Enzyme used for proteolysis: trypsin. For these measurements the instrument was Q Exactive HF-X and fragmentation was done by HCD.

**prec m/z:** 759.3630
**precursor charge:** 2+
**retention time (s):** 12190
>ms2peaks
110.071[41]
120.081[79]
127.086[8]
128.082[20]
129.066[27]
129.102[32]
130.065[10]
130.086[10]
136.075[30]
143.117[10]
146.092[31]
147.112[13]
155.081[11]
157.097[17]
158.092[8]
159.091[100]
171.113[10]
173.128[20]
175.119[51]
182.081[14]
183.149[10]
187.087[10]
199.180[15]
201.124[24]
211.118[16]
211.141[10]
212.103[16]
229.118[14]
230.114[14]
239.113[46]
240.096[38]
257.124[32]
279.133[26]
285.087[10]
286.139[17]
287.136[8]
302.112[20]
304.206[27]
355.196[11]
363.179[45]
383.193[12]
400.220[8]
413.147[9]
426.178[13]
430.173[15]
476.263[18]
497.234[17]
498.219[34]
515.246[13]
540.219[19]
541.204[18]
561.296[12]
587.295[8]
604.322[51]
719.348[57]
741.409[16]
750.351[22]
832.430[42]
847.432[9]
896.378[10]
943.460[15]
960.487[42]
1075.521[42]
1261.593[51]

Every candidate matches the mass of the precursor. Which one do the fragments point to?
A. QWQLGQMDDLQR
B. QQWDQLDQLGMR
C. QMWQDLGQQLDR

B fits best. A count of matched b and y ions gives 2 for A, 10 for B and 1 for C.

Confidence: almost certain, 99%
Annotated peaks: 143.117 [internal LG-CO]; 158.092 [y1-NH3]; 159.091 [immonium W]; 171.113 [internal LG]; 175.119 [y1]; 201.124 [internal LD-CO]; 229.118 [internal LD]; 239.113 [b2-H2O]; 240.096 [b2-NH3]; 257.124 [b2]; 302.112 [internal WD]; 363.179 [y3]; 426.178 [b3-NH3]; 430.173 [internal QWD]; 476.263 [y4]; 540.219 [b4-H2O]; 541.204 [b4-NH3]; 587.295 [y5-NH3]; 604.322 [y5]; 719.348 [y6]; 750.351 [precursor-H2O 2+]; 832.430 [y7]; 896.378 [b7-H2O]; 943.460 [y8-NH3]; 960.487 [y8]; 1075.521 [y9]; 1261.593 [y10]